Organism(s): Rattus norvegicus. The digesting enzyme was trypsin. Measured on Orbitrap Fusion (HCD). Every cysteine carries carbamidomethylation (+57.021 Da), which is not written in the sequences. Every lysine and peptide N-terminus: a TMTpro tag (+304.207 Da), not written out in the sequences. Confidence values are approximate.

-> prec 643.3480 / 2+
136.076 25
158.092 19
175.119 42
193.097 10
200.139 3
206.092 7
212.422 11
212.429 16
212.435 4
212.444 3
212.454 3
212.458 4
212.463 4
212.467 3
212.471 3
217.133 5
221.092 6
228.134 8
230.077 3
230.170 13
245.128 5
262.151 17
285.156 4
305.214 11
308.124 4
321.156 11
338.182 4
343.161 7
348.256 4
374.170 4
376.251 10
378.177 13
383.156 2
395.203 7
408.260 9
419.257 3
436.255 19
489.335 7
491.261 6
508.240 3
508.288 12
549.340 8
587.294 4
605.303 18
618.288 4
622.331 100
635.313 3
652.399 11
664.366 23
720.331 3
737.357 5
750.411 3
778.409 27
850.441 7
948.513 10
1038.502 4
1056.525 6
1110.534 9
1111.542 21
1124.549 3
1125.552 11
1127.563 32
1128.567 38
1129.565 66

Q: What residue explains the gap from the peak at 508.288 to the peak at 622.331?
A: Gap: 114.043 | Match: asparagine (N) | Residue mass: 114.043

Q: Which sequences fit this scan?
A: MLDNLGYR (0.99)

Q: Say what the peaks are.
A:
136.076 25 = immonium Y
158.092 19 = y1-NH3
175.119 42 = y1
193.097 10 = GY-CO internal
200.139 3 = NL-CO internal
206.092 7 = ?
212.422 11 = ?
212.429 16 = ?
212.435 4 = ?
212.444 3 = ?
212.454 3 = ?
212.458 4 = ?
212.463 4 = ?
212.467 3 = ?
212.471 3 = ?
217.133 5 = ?
221.092 6 = GY internal
228.134 8 = NL internal
230.077 3 = DN internal
230.170 13 = ?
245.128 5 = ?
262.151 17 = ?
285.156 4 = NLG internal
305.214 11 = intact tag
308.124 4 = ?
321.156 11 = y2-NH3
338.182 4 = y2
343.161 7 = LDN internal
348.256 4 = ?
374.170 4 = ?
376.251 10 = ?
378.177 13 = y3-NH3
383.156 2 = ?
395.203 7 = y3
408.260 9 = a1
419.257 3 = ?
436.255 19 = b1
489.335 7 = ?
491.261 6 = y4-NH3
508.240 3 = ?
508.288 12 = y4
549.340 8 = b2
587.294 4 = ?
605.303 18 = y5-NH3
618.288 4 = ?
622.331 100 = y5
635.313 3 = ?
652.399 11 = ?
664.366 23 = b3
720.331 3 = y6-NH3
737.357 5 = y6
750.411 3 = a4
778.409 27 = b4
850.441 7 = y7
948.513 10 = b6
1038.502 4 = ?
1056.525 6 = ?
1110.534 9 = ?
1111.542 21 = ?
1124.549 3 = ?
1125.552 11 = ?
1127.563 32 = ?
1128.567 38 = ?
1129.565 66 = ?

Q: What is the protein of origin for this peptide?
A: Alpha-adducin (Add1, Q63028), residues 383 to 390; number of other genes with the same peptide: 1.

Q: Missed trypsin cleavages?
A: Zero missed sites.